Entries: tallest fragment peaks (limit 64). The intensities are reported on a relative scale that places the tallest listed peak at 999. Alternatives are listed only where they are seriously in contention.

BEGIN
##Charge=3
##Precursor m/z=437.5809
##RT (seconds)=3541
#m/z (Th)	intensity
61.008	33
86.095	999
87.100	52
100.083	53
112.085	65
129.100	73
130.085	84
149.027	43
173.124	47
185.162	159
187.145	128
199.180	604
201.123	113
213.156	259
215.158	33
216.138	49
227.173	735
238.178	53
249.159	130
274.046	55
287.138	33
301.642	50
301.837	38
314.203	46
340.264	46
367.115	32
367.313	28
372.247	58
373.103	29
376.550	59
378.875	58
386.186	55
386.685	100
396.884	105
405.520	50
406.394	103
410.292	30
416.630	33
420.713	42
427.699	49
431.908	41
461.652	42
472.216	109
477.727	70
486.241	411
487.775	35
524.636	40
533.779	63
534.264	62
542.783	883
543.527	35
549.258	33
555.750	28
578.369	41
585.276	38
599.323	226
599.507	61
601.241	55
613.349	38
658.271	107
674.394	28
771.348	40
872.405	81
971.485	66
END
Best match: LLLVTLGEHGCR - very strong, 99%
Theoretical neutral mass: 1309.7176 Da | Precursor mass error: +2.5 ppm | Bonds covered: 8 of 11
Annotation: y4 = 472.216; y5 = 601.241; y6 = 658.271; y7 = 771.348; y7^2+ = 386.186; y8 = 872.405; y9 = 971.485; y9^2+ = 486.241; y10^2+ = 542.783; y11^2+ = 599.323; b2 = 227.173; b3 = 340.264; y8-18^2+ = 427.699; y9-17^2+ = 477.727; y10-18^2+ = 533.779; y10-17^2+ = 534.264; a2 = 199.180; precursor-17^3+ = 431.908; int VT = 201.123; imm L/I = 86.095

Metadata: Taxon: Morus alba. Digestion was done with trypsin. Data were collected with CID fragmentation on 6550 iFunnel Q-TOF LC/MS.